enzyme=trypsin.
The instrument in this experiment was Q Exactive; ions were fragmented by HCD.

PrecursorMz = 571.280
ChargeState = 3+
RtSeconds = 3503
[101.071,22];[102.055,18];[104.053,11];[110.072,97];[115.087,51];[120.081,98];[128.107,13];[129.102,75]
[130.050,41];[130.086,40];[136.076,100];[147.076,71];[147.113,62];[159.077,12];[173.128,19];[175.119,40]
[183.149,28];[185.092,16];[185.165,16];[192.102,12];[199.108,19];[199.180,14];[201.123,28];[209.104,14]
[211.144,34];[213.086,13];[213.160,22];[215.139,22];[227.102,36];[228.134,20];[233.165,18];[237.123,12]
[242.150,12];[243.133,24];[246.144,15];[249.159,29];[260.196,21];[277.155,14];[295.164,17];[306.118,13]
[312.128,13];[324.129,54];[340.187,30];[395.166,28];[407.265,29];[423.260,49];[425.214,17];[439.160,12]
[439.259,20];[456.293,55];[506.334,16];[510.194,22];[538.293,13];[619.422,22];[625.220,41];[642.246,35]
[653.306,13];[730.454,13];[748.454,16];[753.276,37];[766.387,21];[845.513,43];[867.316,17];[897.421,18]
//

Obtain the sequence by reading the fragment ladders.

Precursor (3+) at m/z 571.280: neutral mass 1710.818 Da.

For the y series, read from the C-terminus and start from water plus a proton (19.018):
y1 147.113: +128.095 = K
y2 260.196: +113.083 = L/I
y3 407.265: +147.069 = F
y4 506.334: +99.069 = V
y5 619.422: +113.088 = L/I
y6 748.454: +129.032 = E
y7 845.513: +97.059 = P
MH+ - last y ion: 866.31 = a gap, not read here

b series (read from the N-terminus; start 1.007, a proton):
b ion 324.129: +323.122 = tentatively H + W, order unknown
b ion 395.166: +71.037 = A
b ion 510.194: +115.028 = D
b ion 625.220: +115.026 = D
b ion 753.276: +128.056 = Q
b ion 867.316: +114.040 = N

Sequence with mass gaps: (323.122 Da)ADDQNPELVFLK. Each L may be isoleucine.

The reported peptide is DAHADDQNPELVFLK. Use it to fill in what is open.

DAH weighs 323.123, for the gap of 323.122.
Whole peptide: calculated 1710.821 Da, measured 1710.818.

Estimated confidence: very high, 99%
Assignments: 147.113 (y1); 260.196 (y2); 407.265 (y3); 506.334 (y4); 619.422 (y5); 748.454 (y6); 845.513 (y7); 423.260 (y7 2+); 324.129 (b3); 395.166 (b4); 510.194 (b5); 625.220 (b6); 753.276 (b7); 867.316 (b8); 129.102 (y1-H2O); 130.086 (y1-NH3); 730.454 (y6-H2O); 306.118 (b3-H2O); 159.077 (a2); 340.187 (PEL internal); 439.160 (HADD internal); 101.071 (immonium Q); 102.055 (immonium E); 110.072 (immonium H); 120.081 (immonium F)